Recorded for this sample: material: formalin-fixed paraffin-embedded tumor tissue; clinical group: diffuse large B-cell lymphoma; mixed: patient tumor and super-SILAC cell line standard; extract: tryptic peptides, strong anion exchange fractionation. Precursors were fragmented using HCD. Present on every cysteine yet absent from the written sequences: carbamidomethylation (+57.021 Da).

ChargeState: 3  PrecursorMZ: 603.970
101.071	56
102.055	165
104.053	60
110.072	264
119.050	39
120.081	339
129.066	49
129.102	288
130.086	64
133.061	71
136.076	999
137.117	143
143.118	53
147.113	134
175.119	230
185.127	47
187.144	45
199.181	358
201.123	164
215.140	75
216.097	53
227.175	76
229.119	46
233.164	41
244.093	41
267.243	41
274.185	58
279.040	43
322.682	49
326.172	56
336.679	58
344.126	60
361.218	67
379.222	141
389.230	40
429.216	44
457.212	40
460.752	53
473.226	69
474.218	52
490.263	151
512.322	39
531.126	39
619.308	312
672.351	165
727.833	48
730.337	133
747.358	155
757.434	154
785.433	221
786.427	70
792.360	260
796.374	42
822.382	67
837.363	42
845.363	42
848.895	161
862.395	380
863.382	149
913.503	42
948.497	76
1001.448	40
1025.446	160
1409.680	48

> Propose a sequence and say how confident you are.
LLERCIYN[Deamidated]QEESVR - 98%

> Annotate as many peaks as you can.
y1 175.119
y2 274.185
y3 361.218
y4 490.263
y5 619.308
y6 747.358
y7 862.395
y8 1025.446
y11++ 727.833
y12++ 792.360
y13++ 848.895
b2 227.175
b4 512.322
b5 672.351
b5++ 336.679
b6 785.433
b7 948.497
y6-NH3 730.337
y7-NH3 845.363
a2 199.181
a6 757.434
int N[Deamidated]Q-CO 216.097
int N[Deamidated]Q 244.093
Q immonium 101.071
E immonium 102.055
Y immonium 136.076

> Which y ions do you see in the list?
y1, y2, y3, y4, y5, y6, y7, y8, y11, y12 and y13.

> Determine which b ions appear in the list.
b2, b4, b5, b6 and b7.

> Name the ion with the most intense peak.
The ion Y immonium accounts for m/z 136.076: the immonium ion of tyrosine.